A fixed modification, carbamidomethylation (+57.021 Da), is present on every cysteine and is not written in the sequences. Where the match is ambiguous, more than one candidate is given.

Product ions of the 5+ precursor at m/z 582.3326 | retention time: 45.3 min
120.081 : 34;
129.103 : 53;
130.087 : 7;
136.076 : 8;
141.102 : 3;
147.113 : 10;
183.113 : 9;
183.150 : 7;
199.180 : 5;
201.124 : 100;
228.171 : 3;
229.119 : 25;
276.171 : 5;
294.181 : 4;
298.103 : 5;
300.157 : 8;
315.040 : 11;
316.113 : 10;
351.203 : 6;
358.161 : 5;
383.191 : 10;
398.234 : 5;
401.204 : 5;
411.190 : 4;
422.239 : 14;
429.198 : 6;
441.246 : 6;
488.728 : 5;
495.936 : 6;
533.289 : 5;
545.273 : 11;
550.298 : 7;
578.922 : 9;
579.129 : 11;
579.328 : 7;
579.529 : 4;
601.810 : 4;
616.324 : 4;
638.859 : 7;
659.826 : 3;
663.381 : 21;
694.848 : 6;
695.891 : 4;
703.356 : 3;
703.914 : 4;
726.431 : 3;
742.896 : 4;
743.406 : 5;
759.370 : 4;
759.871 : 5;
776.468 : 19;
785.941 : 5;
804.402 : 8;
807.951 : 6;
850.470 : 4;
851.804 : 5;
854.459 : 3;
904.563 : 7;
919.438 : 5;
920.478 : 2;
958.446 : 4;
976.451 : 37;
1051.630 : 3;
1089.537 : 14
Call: KVKFQAKLEHEYIQNFKILQAGFK (almost certain, 99%)
PTMs: none
Formula: C138H215N35O34
Calculated monoisotopic mass: 2906.6171 Da
Precursor mass error: +3.3 ppm
Bonds covered: 12 of 23
Protein match: Microtubule-associated protein RP/EB family member 1 (MAPRE1, Q15691)
Location: 60-83
Taxon: Homo sapiens
Observed mass: 2906.627 Da
Residues whose order the peaks leave open: K1-V2, K3-Y12, Q14-N15
Fragment assignments:
129.103 y1-H2O
120.081 imm. F
663.381 y6
776.468 y7
422.239 y4
147.113 y1
578.922 precursor-NH3^5
136.076 imm. Y
550.298 y5
638.859 y11-NH3^2
904.563 y8
130.087 y1-NH3
351.203 y3
807.951 b13^2
276.171 y2-H2O
742.896 b12-NH3^2
703.914 y12^2
294.181 y2
228.171 b2
1051.630 y9

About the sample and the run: The sample under study is from Homo sapiens. Enzyme used for proteolysis: trypsin. Fragmentation by HCD.